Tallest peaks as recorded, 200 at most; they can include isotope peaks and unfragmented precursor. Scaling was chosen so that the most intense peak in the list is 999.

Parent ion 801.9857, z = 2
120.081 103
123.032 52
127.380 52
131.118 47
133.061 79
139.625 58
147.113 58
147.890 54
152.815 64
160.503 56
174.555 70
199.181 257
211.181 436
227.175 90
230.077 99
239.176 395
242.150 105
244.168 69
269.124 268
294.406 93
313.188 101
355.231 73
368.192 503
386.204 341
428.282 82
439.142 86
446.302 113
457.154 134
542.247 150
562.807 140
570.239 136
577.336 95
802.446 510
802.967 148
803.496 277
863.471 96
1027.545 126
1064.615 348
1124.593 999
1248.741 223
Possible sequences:
* ILQAINFPFLVSLK: 90%
Theoretical neutral mass: 1601.9545 Da
Error: +1.5 ppm
Matched intensity: 22%
Bonds covered: 5 of 13
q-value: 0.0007
Source protein: cAMP-dependent protein kinase (LOC118276269, A0A9R0EQG0)
Residues: 97-110
Taxon: Spodoptera frugiperda
Neutral mass: 1601.957 Da
Order not shown by the fragments: A4-I5, N6-L10, V11-L13
Ions assigned: y9 (1064.615); a2 (199.181); y11 (1248.741); b9-NH3 (1027.545); y4 (446.302); immonium F (120.081); internal LQA (313.188); b2 (227.175); y4-H2O (428.282); b3 (355.231); y1 (147.113)

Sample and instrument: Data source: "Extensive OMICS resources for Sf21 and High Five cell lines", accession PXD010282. The study's record names Spodoptera frugiperda and Trichoplusia ni. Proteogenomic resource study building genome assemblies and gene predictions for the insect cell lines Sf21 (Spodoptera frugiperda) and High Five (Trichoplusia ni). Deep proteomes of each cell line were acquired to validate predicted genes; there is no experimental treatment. Experimental condition: strain: High Five; material: cells; extract: tryptic peptides, high pH reversed-phase prefractionated; method: MaxQuant Andromeda peak list, HCD FTMS. The sample was digested using trypsin. Multiply charged fragments may be listed at their singly charged m/z, since the data were charge-deconvoluted.